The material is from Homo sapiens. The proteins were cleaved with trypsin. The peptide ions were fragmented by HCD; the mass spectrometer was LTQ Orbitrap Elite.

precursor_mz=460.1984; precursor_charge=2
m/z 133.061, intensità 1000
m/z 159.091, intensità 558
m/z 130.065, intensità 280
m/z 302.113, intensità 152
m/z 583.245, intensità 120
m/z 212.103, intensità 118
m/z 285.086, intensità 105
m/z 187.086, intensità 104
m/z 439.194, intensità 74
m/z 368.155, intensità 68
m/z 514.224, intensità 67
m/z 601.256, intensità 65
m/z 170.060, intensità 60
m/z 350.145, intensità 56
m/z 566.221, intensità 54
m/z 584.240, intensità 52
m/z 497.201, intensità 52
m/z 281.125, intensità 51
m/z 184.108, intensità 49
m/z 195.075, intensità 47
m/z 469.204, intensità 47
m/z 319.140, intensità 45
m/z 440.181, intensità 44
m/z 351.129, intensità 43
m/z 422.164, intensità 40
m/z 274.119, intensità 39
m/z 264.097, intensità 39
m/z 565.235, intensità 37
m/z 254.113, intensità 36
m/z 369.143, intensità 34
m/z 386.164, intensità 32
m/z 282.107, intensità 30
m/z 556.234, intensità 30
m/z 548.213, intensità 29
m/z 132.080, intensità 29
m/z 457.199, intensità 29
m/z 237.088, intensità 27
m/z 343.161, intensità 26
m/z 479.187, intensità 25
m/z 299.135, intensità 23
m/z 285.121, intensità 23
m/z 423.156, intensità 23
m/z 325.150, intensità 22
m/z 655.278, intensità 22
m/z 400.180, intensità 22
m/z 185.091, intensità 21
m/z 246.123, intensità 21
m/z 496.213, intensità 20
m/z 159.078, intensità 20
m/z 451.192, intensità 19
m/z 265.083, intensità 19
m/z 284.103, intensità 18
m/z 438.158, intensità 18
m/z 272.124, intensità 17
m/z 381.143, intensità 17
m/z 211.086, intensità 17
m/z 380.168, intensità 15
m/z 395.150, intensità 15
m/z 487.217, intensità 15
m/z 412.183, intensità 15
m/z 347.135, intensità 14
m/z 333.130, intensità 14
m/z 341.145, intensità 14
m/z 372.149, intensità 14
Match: NPSSAGSWN (99%)
Mods: none
Calculated mass: 918.3832 Da
Precursor mass error: -1.0 ppm
Share of listed intensity explained: 68%
Cleavages seen: 7 of 8
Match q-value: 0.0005
Source protein: Fibrinogen alpha chain (FGA, P02671)
Species: Homo sapiens
Neutral mass: 918.382 Da
Residues the ladder does not order: N1-P2
Identified fragments: y1 133.06 | Imm-W 159.09 | a2 184.11 | internal PS 185.09 | b2-NH3 195.08 | b2 212.10 | internal SW-CO 246.12 | internal PSS-H2O 254.11 | internal PSS 272.12 | internal SW 274.12 | b3-H2O 281.13 | b3-NH3 282.11 | b3 299.14 | y2-NH3 302.11 | y2 319.14 | internal PSSA 343.16 | b4-H2O 368.16 | b4-NH3 369.14 | b4 386.16 | internal PSSAG 400.18 | b5-H2O 439.19 | b5-NH3 440.18 | prec-H2O^2 451.19 | b5 457.20 | internal PSSAGS 487.22 | b6-H2O 496.21 | b6-NH3 497.20 | b6 514.22 | b7-H2O 583.25 | b7 601.26